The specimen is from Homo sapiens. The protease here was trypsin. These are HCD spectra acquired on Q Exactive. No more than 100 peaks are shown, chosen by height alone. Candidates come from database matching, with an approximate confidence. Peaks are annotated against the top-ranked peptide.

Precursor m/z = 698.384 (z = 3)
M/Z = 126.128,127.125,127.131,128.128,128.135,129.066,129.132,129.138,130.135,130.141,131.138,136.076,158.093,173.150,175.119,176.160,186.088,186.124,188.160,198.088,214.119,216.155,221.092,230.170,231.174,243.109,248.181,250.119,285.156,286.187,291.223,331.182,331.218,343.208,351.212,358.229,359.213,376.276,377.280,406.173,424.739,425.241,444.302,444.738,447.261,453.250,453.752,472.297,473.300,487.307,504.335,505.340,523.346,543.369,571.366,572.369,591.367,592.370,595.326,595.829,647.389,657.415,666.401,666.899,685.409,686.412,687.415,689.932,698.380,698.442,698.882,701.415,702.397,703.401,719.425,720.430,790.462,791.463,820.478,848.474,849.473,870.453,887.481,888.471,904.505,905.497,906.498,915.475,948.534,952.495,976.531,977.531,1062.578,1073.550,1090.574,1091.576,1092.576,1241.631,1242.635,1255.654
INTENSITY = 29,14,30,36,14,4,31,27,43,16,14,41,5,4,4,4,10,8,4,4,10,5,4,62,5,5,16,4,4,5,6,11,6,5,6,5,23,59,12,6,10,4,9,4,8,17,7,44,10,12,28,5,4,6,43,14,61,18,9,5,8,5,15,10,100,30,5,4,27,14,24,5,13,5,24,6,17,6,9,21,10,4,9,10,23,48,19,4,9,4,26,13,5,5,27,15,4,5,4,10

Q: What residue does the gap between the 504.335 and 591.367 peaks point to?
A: Observed difference: 87.032. Matching residue: serine (S). Residue mass: 87.032.

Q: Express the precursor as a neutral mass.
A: 2092.130 Da. Working: subtract the proton mass 1.00728 from the m/z, then multiply by 3.

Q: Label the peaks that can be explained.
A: 685.409 is b4 | 230.170 is cleaved tag | 591.367 is y3 | 376.276 is y1 | 905.497 is b6 | 472.297 is b2 | 130.135 is reporter ion | 571.366 is b3 | 136.076 is Y immonium | 128.128 is reporter ion | 129.132 is reporter ion | 686.412 is b4 M+1 | 127.131 is reporter ion | 126.128 is reporter ion | 504.335 is y2 | 1090.574 is b8 | 698.380 is parent+++ | 129.138 is reporter ion | 976.531 is b7 | 719.425 is y4 | 359.213 is b1 | 904.505 is y6 | 848.474 is b5 | 906.498 is b6 M+1 | 592.370 is y3 M+1 | 790.462 is y5 | 130.141 is reporter ion | 1091.576 is b8 M+1 | 131.138 is reporter ion | 128.135 is reporter ion | 127.125 is reporter ion | 572.369 is b3 M+1 | 702.397 is y4-NH3 | 977.531 is b7 M+1 | 487.307 is y2-NH3 | 377.280 is y1 M+1 | 186.088 is AN internal | 214.119 is VN internal | 849.473 is b5 M+1 | 888.471 is b6-NH3 | 473.300 is b2 M+1 | 887.481 is b6-H2O | 820.478 is a5 | 444.302 is a2 | 948.534 is a7 | 186.124 is VN-CO internal | 720.430 is y4 M+1 | 791.463 is y5 M+1 | 351.212 is y4-H2O++ | 543.369 is a3 | 331.218 is a1 | 406.173 is NYGA internal | 657.415 is a4 | 1062.578 is a8 | 231.174 is cleaved tag M+1 | 505.340 is y2 M+1 | 701.415 is y4-H2O | 158.093 is AN-CO internal | 243.109 is GAN internal | 703.401 is y4-NH3 M+1 | 687.415 is b4 M+2 | 1073.550 is b8-NH3 | 221.092 is YG internal | 1092.576 is b8 M+2 | 129.066 is GA internal | 285.156 is ANV internal

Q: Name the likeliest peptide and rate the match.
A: [TMT6plex]-ELVNYGANVNAQSQK[TMT6plex] (confidence 0.99)

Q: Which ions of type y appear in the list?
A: y1, y2, y3, y4, y5 and y6.

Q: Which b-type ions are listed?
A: b1, b2, b3, b4, b5, b6, b7 and b8.

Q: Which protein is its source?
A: Ankyrin-1 (ANK1, P16157), residues 96 to 110.

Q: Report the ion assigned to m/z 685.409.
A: m/z 685.409 is b4: the first 4 residues (ELVN), charge 1+.